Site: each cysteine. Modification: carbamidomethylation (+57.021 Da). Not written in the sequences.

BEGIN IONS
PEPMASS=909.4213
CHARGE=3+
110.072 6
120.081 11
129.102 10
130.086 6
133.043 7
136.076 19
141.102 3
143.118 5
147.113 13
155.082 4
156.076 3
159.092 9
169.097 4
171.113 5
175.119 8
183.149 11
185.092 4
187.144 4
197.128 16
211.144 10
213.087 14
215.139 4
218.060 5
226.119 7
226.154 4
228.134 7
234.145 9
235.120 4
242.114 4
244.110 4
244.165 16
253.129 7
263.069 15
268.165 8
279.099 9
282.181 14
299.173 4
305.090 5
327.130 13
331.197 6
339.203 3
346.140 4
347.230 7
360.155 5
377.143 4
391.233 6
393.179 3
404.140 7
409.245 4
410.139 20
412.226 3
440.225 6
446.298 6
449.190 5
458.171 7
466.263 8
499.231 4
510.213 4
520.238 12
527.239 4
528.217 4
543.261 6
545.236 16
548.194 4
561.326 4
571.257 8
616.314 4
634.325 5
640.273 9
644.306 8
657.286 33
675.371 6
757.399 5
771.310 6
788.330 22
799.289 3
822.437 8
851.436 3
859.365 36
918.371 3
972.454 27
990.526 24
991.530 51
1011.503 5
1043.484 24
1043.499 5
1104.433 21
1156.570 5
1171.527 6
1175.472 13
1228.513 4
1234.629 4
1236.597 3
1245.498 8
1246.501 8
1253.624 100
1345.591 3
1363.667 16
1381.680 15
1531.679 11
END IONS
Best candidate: MPDNLSMEEGAAVQPLAIAMHACNR, probability 99%
PTMs: only the fixed ones
Elemental formula: C112H184N34O37S4
Precursor mass error: -0.9 ppm
Bond coverage: 17 of 24
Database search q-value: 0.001
Residues the ladder does not order: M1-N4, S6-E8, E9-G10, C23-N24
Annotation:
- 110.07: imm H
- 133.04: imm C(cam)
- 175.12: y1
- 282.18: internal PLA
- 299.17: internal AVQ
- 327.13: internal PDN
- 339.20: internal QPL
- 449.19: y3
- 458.17: b4
- 520.24: y4
- 543.26: a5
- 571.26: b5
- 640.27: b6-H2O
- 657.29: y5
- 771.31: b7-H2O
- 788.33: y6
- 859.37: y7
- 918.37: b8
- 972.45: y8
- 1043.48: y9
- 1104.43: b10
- 1156.57: y10
- 1175.47: b11
- 1228.51: b12-H2O
- 1236.60: y11-NH3
- 1246.50: b12
- 1253.62: y11
- 1345.59: b13
- 1381.68: y12

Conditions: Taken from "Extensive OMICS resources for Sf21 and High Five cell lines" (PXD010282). Species in the dataset: Spodoptera frugiperda and Trichoplusia ni. Sample conditions: strain: Sf21; material: cells; extract: tryptic peptides, high pH reversed-phase prefractionated; method: MaxQuant Andromeda peak list, HCD FTMS. Cleaved with trypsin. The software merged each recognised isotope cluster into one peak at charge 1.